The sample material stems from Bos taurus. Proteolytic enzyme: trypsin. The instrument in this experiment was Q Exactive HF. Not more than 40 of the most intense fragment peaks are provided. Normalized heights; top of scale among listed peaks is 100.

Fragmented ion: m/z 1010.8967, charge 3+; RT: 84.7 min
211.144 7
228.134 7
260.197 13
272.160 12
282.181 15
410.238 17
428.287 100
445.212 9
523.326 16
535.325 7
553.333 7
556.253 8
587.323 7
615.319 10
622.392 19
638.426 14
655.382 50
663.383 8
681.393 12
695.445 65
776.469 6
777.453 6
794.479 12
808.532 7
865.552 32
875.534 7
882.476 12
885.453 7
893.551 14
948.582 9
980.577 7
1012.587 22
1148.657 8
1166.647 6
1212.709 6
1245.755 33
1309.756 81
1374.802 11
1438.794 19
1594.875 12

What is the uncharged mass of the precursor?
A neutral mass of 3029.668 Da follows from (m/z − 1.00728) × 3.

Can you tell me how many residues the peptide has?
Residues: 30.

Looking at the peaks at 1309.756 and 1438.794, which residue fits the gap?
Here the gap is 129.038, a match for glutamate (E) with its residue mass of 129.043.

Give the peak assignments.
428.287: y4, 1309.756: y13, 695.445: y7, 655.382: y13^2, 1245.755: y13-CH4SO, 865.552: y9, 1012.587: y10, 622.392: int PLAQIV, 1438.794: y14, 410.238: int PLAQ, 523.326: int PLAQI, 282.181: int PLA, 638.426: y6, 893.551: b9, 260.197: y2, 794.479: b8, 681.393: b7, 272.160: b3, 1594.875: y16, 1374.802: y14-CH4SO, 615.319: int PSIM[+15.9949]GI, 445.212: int PSIM[+15.9949], 948.582: y10-CH4SO, 663.383: b7-H2O, 1148.657: b11-H2O, 980.577: b10, 875.534: b9-H2O, 211.144: int PL, 228.134: int AGV, 553.333: b6, 808.532: y8, 535.325: b6-H2O, 776.469: b8-H2O, 1166.647: b11, 1212.709: y12, 777.453: b8-NH3

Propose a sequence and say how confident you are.
GLTPLAQIVSWAQAGVEPSIM[+15.9949]GIGPIPAIK
P(correct): 99%